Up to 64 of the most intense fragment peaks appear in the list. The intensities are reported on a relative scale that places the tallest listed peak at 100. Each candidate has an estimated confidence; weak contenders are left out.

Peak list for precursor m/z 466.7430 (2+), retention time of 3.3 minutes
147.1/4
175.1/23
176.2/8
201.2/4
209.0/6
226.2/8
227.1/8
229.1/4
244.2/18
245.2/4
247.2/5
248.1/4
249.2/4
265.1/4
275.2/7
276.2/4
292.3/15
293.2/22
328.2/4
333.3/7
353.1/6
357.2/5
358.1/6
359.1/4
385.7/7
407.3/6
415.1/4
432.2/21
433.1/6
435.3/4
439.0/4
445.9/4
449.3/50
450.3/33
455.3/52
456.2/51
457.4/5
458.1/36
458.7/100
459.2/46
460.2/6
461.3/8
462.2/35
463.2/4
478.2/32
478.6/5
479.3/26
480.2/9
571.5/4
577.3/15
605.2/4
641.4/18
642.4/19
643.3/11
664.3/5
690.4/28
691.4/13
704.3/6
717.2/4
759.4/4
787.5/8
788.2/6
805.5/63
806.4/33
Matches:
#1 YKADPNPK, probability 98%
Molecular formula: C42H65N11O13; Monoisotopic mass: 931.4763 Da; Precursor error: -5.2 ppm; Backbone bonds with an ion: 4 of 7; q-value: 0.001; From protein: Proteasome alpha-type subunits domain-containing protein (AB1Y20_000909, A0AB34K656); Location: 256-263; Measured neutral mass: 931.471 Da; Order not fixed by the main ion series: Y1-K2, A3-D4, P5-N6
What each peak is: 147.1 [y1], 226.2 [y2-H2O], 244.2 [y2], 275.2 [b2-NH3], 292.3 [b2], 455.3 [y4], 458.1 [precursor-H2O(2+)], 458.7 [precursor-NH3(2+)], 461.3 [b4-NH3], 478.2 [b4], 641.4 [y6]

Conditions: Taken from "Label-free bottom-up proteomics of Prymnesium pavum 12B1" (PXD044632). The biological material was derived from Prymnesium parvum. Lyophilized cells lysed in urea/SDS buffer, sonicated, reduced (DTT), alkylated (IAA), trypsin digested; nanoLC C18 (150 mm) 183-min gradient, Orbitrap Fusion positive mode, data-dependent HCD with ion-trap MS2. Sample details: strain: 12B1; material: lyophilized cell pellet; extract: tryptic peptides (urea/SDS lysate). The proteins were cleaved with trypsin. Measured on Orbitrap Fusion (CID). Fragment masses are of low resolution, good to about 0.5 m/z.